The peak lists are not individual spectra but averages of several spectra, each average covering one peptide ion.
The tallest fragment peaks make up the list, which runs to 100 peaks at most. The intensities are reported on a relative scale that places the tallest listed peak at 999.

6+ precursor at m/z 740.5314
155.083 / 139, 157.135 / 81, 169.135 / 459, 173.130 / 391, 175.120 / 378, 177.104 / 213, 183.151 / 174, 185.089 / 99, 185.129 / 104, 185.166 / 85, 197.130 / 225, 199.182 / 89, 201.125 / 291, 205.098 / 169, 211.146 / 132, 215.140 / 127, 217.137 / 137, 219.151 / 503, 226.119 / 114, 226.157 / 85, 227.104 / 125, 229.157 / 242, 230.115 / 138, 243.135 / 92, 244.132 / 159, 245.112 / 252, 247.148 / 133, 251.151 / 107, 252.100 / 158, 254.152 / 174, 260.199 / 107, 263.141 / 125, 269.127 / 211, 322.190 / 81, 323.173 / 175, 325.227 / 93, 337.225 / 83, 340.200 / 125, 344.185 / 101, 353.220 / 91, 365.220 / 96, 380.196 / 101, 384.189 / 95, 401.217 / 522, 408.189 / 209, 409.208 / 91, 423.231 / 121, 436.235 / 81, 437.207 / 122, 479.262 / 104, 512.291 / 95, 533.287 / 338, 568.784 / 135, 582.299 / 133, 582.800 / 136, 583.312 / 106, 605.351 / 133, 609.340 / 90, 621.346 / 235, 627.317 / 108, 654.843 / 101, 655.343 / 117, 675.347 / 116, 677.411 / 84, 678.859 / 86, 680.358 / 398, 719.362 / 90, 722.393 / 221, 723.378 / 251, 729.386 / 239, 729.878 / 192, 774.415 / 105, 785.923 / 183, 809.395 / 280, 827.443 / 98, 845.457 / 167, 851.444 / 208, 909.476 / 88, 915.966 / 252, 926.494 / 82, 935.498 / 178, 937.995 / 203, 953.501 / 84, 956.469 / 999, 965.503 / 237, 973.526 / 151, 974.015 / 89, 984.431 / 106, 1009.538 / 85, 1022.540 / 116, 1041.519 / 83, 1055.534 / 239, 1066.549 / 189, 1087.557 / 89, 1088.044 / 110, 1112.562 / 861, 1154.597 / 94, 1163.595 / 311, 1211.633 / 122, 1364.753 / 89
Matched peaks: y1+ at 175.120, y11++ at 621.346, y12++ at 678.859, y13++ at 729.386, y14++ at 785.923, y15++ at 851.444, y16++ at 915.966, y17++ at 965.503, b2+ at 201.125, b4-H2O+ at 353.220, a2+ at 173.130, y13++ isotope at 729.878
What it could be:
1. SLIGAFAGSNPAAFHAEDGSGYQFLVEMLTDLNSRNPQVASR [60%]

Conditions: The origin of the sample is Escherichia coli. The fragments were produced by HCD.